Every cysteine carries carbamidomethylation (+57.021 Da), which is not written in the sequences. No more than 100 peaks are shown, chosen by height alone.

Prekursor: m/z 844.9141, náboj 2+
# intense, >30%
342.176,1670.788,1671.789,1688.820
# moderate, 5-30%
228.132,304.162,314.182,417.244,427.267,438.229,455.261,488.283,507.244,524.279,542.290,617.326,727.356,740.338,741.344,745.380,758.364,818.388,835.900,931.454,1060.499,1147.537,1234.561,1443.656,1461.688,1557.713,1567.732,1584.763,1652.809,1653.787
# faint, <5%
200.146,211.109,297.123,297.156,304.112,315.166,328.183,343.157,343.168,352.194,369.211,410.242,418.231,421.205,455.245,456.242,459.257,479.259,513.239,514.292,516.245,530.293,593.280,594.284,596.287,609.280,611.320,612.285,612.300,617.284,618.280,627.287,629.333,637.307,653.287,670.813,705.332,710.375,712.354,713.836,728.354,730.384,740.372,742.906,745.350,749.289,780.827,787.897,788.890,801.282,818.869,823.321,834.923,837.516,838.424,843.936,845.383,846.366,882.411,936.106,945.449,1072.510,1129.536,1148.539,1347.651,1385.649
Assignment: NLNLSSEWQEAIER
Confidence in the match: 99%
Precursor error: -1.7 ppm
Explained intensity: 63%
Cleavages seen: 12 of 13
From protein: Peptidase M16 domain protein (Amuc_1312, B2URQ1)
Location: 375-388
Observed mass: 1687.814 Da
Stretches of unproven order: E13-R14
Peak labels: 211.11: b2-NH3, 228.13: b2, 297.16: NLS-H2O internal, 304.11: SSE internal, 304.16: y2, 314.18: a3, 315.17: NLS internal, 342.18: b3, 417.24: y3, 427.27: a4, 438.23: b4-NH3, 455.26: b4, 488.28: y4, 524.28: b5-H2O, 542.29: b5, 609.28: y10-NH3^2+, 611.32: b6-H2O, 612.30: b6-NH3, 617.33: y5, 629.33: b6, 745.38: y6, 758.36: b7, 787.90: y13^2+, 835.90: prec-H2O^2+, 931.45: y7, 1060.50: y8, 1072.51: b9, 1129.54: y9-H2O, 1147.54: y9, 1148.54: y9 iso1, 1234.56: y10, 1347.65: y11, 1385.65: b12, 1443.66: y12-H2O, 1461.69: y12, 1688.82: prec

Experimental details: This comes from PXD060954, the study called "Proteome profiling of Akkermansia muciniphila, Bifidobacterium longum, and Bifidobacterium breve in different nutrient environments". Source species: Akkermansia muciniphila ATCC BAA-835. Recorded for this sample: strain: ATCC BAA-835; treatment: monoculture; medium: BHI base medium; material: cell pellet; time: 24 h. The peptides come from proteins digested with trypsin. The measurements were made on timsTOF Pro.